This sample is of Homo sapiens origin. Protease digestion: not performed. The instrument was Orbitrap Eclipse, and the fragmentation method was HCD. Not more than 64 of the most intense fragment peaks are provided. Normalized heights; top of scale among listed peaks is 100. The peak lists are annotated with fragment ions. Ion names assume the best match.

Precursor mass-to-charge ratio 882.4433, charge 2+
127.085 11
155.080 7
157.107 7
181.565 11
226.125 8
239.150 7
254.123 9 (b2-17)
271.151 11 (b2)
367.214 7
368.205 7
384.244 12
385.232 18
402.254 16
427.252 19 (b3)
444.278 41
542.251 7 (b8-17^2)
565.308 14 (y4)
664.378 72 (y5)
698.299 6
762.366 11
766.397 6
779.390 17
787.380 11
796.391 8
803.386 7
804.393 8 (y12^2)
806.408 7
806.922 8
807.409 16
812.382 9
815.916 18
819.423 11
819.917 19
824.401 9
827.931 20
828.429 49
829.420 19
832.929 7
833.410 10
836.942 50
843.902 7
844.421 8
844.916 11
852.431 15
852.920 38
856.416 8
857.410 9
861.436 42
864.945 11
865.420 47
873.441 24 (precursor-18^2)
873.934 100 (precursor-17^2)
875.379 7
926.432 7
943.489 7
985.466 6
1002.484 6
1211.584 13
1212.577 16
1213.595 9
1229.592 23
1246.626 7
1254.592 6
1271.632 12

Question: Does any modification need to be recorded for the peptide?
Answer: Yes (carbamidomethylation on C4).

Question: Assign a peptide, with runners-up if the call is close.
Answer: RNRC[Carbamidomethyl]QNRDVRQYV
P(correct): 99%